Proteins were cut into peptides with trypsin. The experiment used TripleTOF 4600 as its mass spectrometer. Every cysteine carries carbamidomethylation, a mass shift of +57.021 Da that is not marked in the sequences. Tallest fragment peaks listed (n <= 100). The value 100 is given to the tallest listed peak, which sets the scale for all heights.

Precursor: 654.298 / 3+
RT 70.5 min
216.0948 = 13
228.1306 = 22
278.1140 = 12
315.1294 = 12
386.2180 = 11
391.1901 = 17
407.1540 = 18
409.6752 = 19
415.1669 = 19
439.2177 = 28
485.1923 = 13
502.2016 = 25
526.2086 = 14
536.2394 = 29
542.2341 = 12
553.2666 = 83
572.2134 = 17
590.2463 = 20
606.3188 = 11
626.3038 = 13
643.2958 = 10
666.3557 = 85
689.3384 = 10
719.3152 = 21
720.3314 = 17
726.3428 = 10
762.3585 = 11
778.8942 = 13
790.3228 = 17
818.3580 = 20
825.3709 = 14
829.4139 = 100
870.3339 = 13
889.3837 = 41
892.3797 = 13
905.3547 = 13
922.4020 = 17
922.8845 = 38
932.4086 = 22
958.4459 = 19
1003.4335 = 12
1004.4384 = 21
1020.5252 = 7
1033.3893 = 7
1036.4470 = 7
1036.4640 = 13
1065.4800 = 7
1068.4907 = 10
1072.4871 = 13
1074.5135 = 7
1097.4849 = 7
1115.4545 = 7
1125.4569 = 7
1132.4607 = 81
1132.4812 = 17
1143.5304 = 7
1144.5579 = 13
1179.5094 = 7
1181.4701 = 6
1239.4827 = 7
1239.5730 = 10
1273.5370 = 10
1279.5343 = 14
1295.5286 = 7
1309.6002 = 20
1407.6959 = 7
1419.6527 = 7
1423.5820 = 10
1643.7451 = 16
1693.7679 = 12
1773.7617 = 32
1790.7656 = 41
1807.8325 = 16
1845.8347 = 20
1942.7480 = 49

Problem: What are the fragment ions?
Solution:
int NY	278.11
int EAN	315.13
int NEY	407.15
b7^2	409.68
y3	439.22
y4-NH3	536.24
b5	542.23
y4	553.27
y5	666.36
b7	818.36
y6	829.41
b8	889.38
y15-H2O^2	922.40
y15-NH3^2	922.88
y7	958.45
b9	1003.43
y8	1072.49
b10-NH3	1115.45
b10	1132.48
y9	1143.53
b11	1295.53
y11	1419.65
y13	1643.75
y14-NH3	1773.76
y14	1790.77

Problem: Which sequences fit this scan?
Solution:
- VAM(ox)SHFEANEYINYEK (0.99)

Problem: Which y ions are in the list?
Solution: y3, y4, y5, y6, y7, y8, y9, y11, y13 and y14.